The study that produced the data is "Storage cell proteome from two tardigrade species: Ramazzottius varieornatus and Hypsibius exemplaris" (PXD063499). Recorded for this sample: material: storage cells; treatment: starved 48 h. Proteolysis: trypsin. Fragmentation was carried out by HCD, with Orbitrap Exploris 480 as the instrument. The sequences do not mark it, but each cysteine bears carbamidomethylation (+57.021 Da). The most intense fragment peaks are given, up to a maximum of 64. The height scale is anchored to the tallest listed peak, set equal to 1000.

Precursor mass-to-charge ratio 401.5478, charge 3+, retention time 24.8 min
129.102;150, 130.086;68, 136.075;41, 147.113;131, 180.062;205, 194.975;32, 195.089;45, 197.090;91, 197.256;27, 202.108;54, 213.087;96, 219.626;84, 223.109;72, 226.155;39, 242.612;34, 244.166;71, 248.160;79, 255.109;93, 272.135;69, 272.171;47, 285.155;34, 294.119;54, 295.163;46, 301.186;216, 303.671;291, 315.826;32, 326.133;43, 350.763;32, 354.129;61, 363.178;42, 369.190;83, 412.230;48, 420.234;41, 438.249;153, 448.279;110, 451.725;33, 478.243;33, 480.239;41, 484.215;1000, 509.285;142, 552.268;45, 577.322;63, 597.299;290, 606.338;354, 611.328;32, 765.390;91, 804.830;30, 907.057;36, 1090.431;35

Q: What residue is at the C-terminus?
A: Lysine, K.

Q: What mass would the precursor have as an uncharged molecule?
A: A neutral mass of 1201.622 Da follows from (m/z − 1.00728) × 3.

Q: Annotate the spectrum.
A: 129.102 (y1-H2O), 130.086 (y1-NH3), 147.113 (y1), 195.089 (internal HG), 213.087 (internal PD), 219.626 (y4^2+), 226.155 (y2-H2O), 242.612 (b4^2+), 244.166 (y2), 255.109 (b2-NH3), 272.135 (b2), 295.163 (y6-NH3^2+), 301.186 (y3), 303.671 (y6^2+), 363.178 (internal PAHG), 369.190 (b3), 420.234 (y4-H2O), 438.249 (y4), 451.725 (b8^2+), 480.239 (b9^2+), 484.215 (b4), 509.285 (y5), 597.299 (b5), 606.338 (y6), 765.390 (b7)

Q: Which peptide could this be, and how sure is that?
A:
1. DRPDLPAHGPK - very high, 99%

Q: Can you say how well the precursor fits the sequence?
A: The calculated value is m/z 401.5474, and the resulting error is +1.0 ppm.